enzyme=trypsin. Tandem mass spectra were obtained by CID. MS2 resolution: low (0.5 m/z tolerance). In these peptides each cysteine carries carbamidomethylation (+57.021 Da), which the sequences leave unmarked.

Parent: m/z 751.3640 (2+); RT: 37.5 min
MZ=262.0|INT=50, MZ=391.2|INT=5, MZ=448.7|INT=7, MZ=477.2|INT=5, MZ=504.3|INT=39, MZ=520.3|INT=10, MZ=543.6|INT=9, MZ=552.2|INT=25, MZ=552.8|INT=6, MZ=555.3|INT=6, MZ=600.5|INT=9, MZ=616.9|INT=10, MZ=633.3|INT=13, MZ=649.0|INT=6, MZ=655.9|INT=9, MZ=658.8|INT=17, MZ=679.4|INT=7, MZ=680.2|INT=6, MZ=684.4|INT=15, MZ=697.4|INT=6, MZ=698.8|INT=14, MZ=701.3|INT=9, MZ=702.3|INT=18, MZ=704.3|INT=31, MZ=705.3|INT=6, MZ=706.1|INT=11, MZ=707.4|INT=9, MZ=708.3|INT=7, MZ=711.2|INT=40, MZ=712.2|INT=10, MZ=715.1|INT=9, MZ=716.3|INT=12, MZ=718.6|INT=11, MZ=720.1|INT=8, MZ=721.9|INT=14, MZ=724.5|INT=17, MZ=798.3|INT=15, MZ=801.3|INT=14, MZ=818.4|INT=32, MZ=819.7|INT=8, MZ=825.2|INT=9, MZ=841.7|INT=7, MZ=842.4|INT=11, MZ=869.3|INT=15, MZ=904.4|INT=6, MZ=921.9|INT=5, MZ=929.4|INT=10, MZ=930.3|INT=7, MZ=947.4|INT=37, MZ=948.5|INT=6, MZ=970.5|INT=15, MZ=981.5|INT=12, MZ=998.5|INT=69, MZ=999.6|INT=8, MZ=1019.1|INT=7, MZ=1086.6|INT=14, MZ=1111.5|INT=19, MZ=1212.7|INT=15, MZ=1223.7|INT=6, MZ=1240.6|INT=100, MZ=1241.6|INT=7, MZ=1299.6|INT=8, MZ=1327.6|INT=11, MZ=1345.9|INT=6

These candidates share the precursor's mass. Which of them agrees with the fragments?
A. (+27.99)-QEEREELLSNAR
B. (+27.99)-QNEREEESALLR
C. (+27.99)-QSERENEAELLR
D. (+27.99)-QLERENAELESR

D, which is (+27.99)-QLERENAELESR.

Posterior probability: 90%
Assigned peaks:
- y2, 262.0
- y3, 391.2
- y4, 504.3
- y9^2, 552.2
- b4, 555.3
- y10^2, 616.9
- y5, 633.3
- b5, 684.4
- y6, 704.3
- y6 13C, 705.3
- b6, 798.3
- y7-17, 801.3
- y7, 818.4
- b7, 869.3
- y8-18, 929.4
- y8-18 13C, 930.3
- y8, 947.4
- y8 13C, 948.5
- a8, 970.5
- b8-17, 981.5
- b8, 998.5
- b8 13C, 999.6
- y9-17, 1086.6
- b9, 1111.5
- b10, 1240.6
- b10 13C, 1241.6
- a11, 1299.6
- b11, 1327.6